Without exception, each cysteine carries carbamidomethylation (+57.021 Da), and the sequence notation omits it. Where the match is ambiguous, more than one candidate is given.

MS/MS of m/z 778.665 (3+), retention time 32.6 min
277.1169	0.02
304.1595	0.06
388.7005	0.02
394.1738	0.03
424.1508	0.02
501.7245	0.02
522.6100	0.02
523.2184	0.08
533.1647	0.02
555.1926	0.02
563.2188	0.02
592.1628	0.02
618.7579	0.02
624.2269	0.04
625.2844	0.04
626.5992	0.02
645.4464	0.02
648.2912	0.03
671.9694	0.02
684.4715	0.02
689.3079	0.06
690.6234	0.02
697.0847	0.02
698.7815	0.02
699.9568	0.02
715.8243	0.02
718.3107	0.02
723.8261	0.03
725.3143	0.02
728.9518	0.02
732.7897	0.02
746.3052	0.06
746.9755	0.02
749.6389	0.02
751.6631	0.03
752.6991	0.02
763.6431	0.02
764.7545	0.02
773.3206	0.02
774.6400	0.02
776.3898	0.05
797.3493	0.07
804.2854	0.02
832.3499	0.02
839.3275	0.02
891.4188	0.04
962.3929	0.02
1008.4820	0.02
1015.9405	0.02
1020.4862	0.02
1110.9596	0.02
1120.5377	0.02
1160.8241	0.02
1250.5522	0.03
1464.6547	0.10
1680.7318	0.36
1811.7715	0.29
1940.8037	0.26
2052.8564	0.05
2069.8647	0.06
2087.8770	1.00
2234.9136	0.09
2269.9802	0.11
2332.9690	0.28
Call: VM(+15.99)FEMSESGAETQDKTQDER
Estimated probability: 0.99
Elemental formula: C93H148N26O40S2 | Intensity explained: 70% | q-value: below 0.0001 | Order taken from the database: G9-A10, T12-Q13, T16-D18, E19-R20
Identified fragments:
277.1169	internal FE
304.1595	y2
388.7005	y6++
394.1738	b3
424.1508	internal M(+15.99)FE
501.7245	y8-NH3++
523.2184	b4
555.1926	internal M(+15.99)FEM
625.2844	y10++
648.2912	y5
689.3079	y12++
723.8261	y13-H2O++
776.3898	y6
797.3493	y14++
832.3499	y15-NH3++
891.4188	y7
962.3929	y17-NH3++
1120.5377	y9
1464.6547	y13
1680.7318	y15
1811.7715	y16
1940.8037	y17
2069.8647	y18-H2O
2087.8770	y18
2234.9136	y19

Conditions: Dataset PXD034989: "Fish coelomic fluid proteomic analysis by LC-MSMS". Protease for the digest: trypsin. The instrument was timsTOF Pro.